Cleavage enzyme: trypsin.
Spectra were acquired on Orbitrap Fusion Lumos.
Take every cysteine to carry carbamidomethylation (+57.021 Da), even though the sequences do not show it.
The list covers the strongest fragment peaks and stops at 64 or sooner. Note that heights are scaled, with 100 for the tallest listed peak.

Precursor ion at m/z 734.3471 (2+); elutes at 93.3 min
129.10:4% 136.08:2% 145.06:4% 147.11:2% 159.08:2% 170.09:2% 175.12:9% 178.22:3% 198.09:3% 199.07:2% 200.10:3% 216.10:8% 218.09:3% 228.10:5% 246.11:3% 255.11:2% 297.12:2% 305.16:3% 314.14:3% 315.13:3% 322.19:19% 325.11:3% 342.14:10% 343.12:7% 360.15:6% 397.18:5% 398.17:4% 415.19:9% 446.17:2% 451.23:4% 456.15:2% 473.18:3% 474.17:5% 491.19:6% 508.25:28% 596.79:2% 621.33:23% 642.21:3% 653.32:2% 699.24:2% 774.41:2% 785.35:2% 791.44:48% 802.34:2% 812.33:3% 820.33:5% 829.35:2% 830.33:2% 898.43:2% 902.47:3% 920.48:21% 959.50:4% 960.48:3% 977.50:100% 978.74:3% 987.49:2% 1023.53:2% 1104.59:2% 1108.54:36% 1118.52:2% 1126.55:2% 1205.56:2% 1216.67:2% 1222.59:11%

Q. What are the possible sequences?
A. SGTNMGEGLLGEFR
Confidence: secure, 99%

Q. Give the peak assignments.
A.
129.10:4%[?] 136.08:2%[?] 145.06:4%[b(2)] 147.11:2%[?] 159.08:2%[internal-GT] 170.09:2%[?] 175.12:9%[y(1)] 178.22:3%[?] 198.09:3%[internal-TN-H2O] 199.07:2%[?] 200.10:3%[?] 216.10:8%[internal-TN] 218.09:3%[?] 228.10:5%[b(3)-H2O] 246.11:3%[b(3)] 255.11:2%[?] 297.12:2%[?] 305.16:3%[y(2)-NH3] 314.14:3%[?] 315.13:3%[?] 322.19:19%[y(2)] 325.11:3%[?] 342.14:10%[b(4)-H2O] 343.12:7%[b(4)-NH3] 360.15:6%[b(4)] 397.18:5%[?] 398.17:4%[?] 415.19:9%[?] 446.17:2%[?] 451.23:4%[y(3)] 456.15:2%[?] 473.18:3%[b(5)-H2O] 474.17:5%[b(5)-NH3] 491.19:6%[b(5)] 508.25:28%[y(4)] 596.79:2%[?] 621.33:23%[y(5)] 642.21:3%[?] 653.32:2%[y(12)-H2O^2] 699.24:2%[?] 774.41:2%[y(7)-NH3] 785.35:2%[?] 791.44:48%[y(7)] 802.34:2%[?] 812.33:3%[?] 820.33:5%[?] 829.35:2%[b(9)-H2O] 830.33:2%[b(9)-NH3] 898.43:2%[?] 902.47:3%[y(8)-H2O] 920.48:21%[y(8)] 959.50:4%[y(9)-H2O] 960.48:3%[y(9)-NH3] 977.50:100%[y(9)] 978.74:3%[?] 987.49:2%[?] 1023.53:2%[?] 1104.59:2%[?] 1108.54:36%[y(10)] 1118.52:2%[?] 1126.55:2%[?] 1205.56:2%[y(11)-NH3] 1216.67:2%[?] 1222.59:11%[y(11)]

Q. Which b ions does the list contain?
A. b2, b3, b4 and b5.

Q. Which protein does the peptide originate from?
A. Diacylglycerol kinase epsilon (DGKE, P52429), residues 228 to 241.

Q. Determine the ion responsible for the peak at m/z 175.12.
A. Peak at m/z 175.12, assigned y(1): the last residue (R), charge 1+.